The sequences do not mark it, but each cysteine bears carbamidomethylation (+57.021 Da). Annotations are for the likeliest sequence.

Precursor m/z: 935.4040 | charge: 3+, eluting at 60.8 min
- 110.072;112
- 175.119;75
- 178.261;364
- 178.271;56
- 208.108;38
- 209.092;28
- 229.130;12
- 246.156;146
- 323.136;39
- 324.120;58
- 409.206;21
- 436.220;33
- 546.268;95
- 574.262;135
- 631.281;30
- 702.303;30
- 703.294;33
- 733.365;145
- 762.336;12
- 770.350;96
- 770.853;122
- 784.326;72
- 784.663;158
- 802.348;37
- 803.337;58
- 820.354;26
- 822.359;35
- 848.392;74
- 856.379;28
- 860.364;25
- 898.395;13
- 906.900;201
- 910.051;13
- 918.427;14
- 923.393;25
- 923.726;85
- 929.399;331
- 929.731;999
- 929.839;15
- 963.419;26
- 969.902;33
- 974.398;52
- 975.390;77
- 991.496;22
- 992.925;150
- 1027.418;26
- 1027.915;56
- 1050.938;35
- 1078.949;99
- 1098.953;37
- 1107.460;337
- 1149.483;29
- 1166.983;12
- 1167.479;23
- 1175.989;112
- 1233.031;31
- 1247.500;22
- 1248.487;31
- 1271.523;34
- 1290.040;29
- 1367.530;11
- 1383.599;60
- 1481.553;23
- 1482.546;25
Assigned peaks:
y1 +R	175.119
y2 +A	246.156
y6	733.365
y7 +D	848.392
y8 +D	963.419
y10 +GE	1149.483
y12 +PH	1383.599
y13 2+ +R	770.350
y15 2+ +GD	856.379
y16 2+ +T	906.900
y18 2+ +GD	992.925
y20 2+ +GD	1078.949
y21 2+ +G	1107.460
y22 2+ +H	1175.989
y24 2+ +DL	1290.040
y24 3+	860.364
b8	820.354
y2-NH3	229.130
y16-NH3 2+	898.395
y21-NH3 2+	1098.953
y22-H2O 2+	1166.983
y22-NH3 2+	1167.479
b2-H2O	208.108
b2-NH3	209.092
b3-H2O	323.136
b3-NH3	324.120
b4-H2O	436.220
b5-NH3	574.262
b6-NH3	631.281
b8-H2O	802.348
b8-NH3	803.337
b10-H2O	974.398
b10-NH3	975.390
b13-H2O	1247.500
b13-NH3	1248.487
b14-H2O 2+	702.303
b19-H2O 2+	969.902
b20-H2O 2+	1027.418
b20-NH3 2+	1027.915
b24-NH3 2+	1271.523
precursor-H2O 3+	929.399
precursor-NH3 3+	929.731
immonium H	110.072
y13 2+ isotope	770.853
Likeliest peptide: QPDLHGGDGDTGDRPHGEDDAWTEAR
Confidence: 0.99
Modified residues: none; Elemental formula: C114H166N38O46; Precursor error: +3.0 ppm; Share of listed intensity explained: 78%; Cleavages seen: 15 of 25; Protein: 33K chaperonin (Heat shock protein 33) protein (hsp33, Q2KCU9); Location: 212-237; Residues the ladder does not order: Q1-P2, D3-L4, G7-D8, G9-D10, G12-D13, P15-H16, G17-E18, A21-E24

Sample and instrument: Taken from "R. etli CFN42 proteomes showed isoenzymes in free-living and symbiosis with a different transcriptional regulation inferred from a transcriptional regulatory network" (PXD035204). The sample material stems from Rhizobium etli CFN 42. Sample conditions: strain: CFN42; material: free-living cells; setting: free-living culture; time: 6 h growth; medium: minimal medium with ammonium chloride and succinate. Proteins were digested with trypsin. Acquisition: HCD on LTQ.